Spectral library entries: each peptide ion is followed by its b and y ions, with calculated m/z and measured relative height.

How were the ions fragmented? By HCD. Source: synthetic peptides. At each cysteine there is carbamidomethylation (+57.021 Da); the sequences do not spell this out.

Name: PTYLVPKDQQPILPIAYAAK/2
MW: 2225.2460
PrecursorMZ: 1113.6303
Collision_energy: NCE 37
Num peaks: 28
147.113 9 y1
199.108 27 b2
218.150 15 y2
289.187 17 y3
362.171 100 b3
452.250 20 y4
475.255 79 b4
523.287 17 y5
574.324 22 b5
636.372 1 y6
671.376 3 b6
690.880 2 b12++
733.424 52 y7
778.446 1 y14++
826.972 3 y15++
846.508 13 y8
876.506 2 y16++
914.498 2 b8
959.592 1 y9
1042.557 3 b9
1056.645 27 y10
1170.615 8 b10
1184.704 3 y11
1312.762 2 y12
1380.752 3 b12
1427.789 3 y13
1493.836 3 b13
1652.937 11 y15

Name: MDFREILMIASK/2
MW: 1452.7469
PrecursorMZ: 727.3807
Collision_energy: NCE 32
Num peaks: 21
147.113 29 y1
234.145 50 y2
247.075 2 b2
305.182 36 y3
396.689 2 b6++
418.266 12 y4
453.231 7 b7++
518.751 6 b8++
549.307 6 y5
575.293 4 b9++
604.347 100 y10++
662.391 4 y6
679.287 2 b5
775.475 2 y7
792.371 9 b6
904.517 7 y8
905.455 30 b7
1036.495 51 b8
1149.579 26 b9
1220.617 21 b10
1307.649 10 b11

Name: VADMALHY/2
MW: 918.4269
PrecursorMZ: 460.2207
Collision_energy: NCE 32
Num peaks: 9
171.113 29 b2
182.081 3 y1
286.140 13 b3
319.140 100 y2
432.224 15 y3
503.261 12 y4
634.302 15 y5
749.329 33 y6
820.366 33 y7

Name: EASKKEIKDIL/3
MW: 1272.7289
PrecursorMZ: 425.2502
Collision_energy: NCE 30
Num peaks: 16
132.102 100 y1
201.087 4 b2
245.186 6 y2
272.658 2 b5++
360.213 8 y3
429.768 3 y7++
488.308 9 y4
493.816 6 y8++
515.282 8 b9++
537.332 16 y9++
544.309 2 b5
571.824 15 b10++
572.850 12 y10++
601.392 8 y5
786.436 3 b7
858.529 3 y7

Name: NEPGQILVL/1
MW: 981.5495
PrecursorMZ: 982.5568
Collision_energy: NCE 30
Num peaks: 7
244.093 29 b2
341.146 27 b3
526.226 42 b5
639.310 90 b6
739.471 100 y7
752.394 68 b7
851.462 39 b8